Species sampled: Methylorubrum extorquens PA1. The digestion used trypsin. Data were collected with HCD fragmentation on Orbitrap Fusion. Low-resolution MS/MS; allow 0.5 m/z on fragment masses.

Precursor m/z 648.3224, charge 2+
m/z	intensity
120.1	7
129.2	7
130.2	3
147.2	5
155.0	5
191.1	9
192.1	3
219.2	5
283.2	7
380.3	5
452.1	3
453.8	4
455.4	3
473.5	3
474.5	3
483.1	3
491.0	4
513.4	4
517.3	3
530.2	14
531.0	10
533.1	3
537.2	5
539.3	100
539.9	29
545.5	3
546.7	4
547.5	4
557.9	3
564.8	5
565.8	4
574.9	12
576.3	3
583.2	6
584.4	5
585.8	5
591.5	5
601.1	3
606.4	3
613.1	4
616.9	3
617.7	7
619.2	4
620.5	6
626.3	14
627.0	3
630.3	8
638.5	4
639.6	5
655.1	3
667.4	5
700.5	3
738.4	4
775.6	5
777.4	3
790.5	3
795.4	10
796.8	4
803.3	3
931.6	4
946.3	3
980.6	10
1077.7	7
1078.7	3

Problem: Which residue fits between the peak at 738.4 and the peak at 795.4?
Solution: Gap of 57.0 observed, consistent with residue mass 57.0 for glycine (G).

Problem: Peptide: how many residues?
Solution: Length: 13 residues.

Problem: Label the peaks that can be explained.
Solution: 147.2 = y1; 667.4 = y6; 738.4 = y7; 795.4 = y8; 980.6 = y10; 1077.7 = y11; 539.3 = y11²⁺; 574.9 = y12²⁺; 219.2 = b2; 129.2 = y1-H2O; 777.4 = y8-H2O; 191.1 = a2; 1078.7 = y11+i

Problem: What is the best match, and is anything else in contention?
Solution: {"FAPGQGAGDGYKK": 0.98}

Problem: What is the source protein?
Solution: Phytoene desaturase (Phytoene dehydrogenase) (ctrI, A0A2N9ANX6), residues 116 to 128 (other genes whose proteins hold it: 1).

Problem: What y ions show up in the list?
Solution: y1, y6, y7, y8, y10, y11 and y12.